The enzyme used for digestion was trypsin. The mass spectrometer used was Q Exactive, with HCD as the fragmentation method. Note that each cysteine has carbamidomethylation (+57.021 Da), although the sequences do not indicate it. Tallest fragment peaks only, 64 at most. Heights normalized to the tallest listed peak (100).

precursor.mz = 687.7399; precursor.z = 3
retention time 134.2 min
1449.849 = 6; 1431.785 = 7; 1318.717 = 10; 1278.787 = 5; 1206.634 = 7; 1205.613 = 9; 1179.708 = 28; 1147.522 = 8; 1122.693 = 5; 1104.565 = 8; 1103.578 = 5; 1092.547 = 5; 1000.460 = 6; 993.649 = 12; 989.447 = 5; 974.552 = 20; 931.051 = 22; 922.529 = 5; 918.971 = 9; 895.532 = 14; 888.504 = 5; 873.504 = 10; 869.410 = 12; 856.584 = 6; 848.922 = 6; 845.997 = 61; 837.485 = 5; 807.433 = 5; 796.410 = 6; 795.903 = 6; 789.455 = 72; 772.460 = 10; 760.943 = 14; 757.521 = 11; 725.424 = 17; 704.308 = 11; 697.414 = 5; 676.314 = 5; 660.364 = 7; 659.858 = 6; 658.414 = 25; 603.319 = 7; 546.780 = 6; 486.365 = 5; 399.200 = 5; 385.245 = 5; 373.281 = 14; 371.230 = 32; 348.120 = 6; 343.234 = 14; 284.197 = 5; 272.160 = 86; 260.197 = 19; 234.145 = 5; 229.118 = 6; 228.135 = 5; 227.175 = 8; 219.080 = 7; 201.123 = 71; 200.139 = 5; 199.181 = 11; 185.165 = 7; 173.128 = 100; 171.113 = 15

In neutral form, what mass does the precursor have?
The expression (m/z − 1.00728) × 3 evaluates to 2060.198 Da.

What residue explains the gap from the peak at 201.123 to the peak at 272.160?
The residue mass of alanine (A) is 71.037, which matches the gap of 71.037.

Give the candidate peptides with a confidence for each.
* TVAVIGAGNVGEHVASLILLK | 99%

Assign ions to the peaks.
171.113: int VA; 173.128: a2; 199.181: int LI-CO; 201.123: b2; 227.175: int LI; 260.197: y2; 272.160: b3; 284.197: int AVI; 343.234: a4; 371.230: b4; 373.281: y3; 385.245: int ASLI; 486.365: y4; 603.319: b13^2; 725.424: y14^2; 757.521: y7; 760.943: y15^2; 789.455: y16^2; 837.485: y17-NH3^2; 845.997: y17^2; 856.584: y8; 895.532: y18^2; 922.529: y19-NH3^2; 931.051: y19^2; 993.649: y9; 1122.693: y10; 1179.708: y11; 1205.613: b13; 1278.787: y12; 1449.849: y14

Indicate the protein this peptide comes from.
Malate dehydrogenase 1 (mdh1, O67655), residues 6 to 26.

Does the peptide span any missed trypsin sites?
No.

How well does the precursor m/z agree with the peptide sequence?
Calc. m/z 687.7404, error -0.7 ppm.